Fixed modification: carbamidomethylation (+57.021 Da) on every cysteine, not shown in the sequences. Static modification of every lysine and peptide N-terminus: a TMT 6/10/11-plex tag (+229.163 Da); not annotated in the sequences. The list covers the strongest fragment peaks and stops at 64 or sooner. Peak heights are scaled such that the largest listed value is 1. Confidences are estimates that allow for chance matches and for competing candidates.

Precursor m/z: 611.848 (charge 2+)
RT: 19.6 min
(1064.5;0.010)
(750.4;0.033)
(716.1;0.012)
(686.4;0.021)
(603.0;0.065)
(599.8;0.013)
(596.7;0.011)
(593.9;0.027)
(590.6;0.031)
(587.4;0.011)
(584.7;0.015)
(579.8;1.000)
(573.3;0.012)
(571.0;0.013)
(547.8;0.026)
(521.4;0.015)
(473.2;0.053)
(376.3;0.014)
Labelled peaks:
- 376.3: y1
- 603.0: precursor-H2O²⁺
- 750.4: y4
Candidates, best first:
1. GADLM[Oxidation]NK, 90%
Mods: oxidation on M5; Molecular formula: C46[13C]8H93N11[15N]2O16S; Theoretical neutral mass: 1221.6793 Da; Share of listed intensity explained: 8%; Source protein: TBC1 domain family member 5 (TBC1D5, Q92609); Residues whose order the peaks leave open: G1-D3, L4-N6

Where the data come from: The sample material stems from Homo sapiens. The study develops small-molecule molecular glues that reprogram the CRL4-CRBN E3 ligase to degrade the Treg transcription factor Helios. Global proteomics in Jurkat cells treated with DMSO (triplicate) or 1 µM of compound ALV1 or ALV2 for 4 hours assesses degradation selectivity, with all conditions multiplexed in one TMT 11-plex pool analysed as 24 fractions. Recorded for this sample: run type: fraction series; strain: Jurkat; material: cells; health: T-cell acute lymphoblastic leukemia cell line; time: 4 hours; tmt channels: vehicle (DMSO) x3, ALV1 1 µM, ALV2 1 µM; fraction: 1. Proteolysis was carried out with trypsin. Which instrument and fragmentation? Orbitrap Fusion Lumos and CID. Fragments were measured at unit resolution, so match them within 0.5 m/z.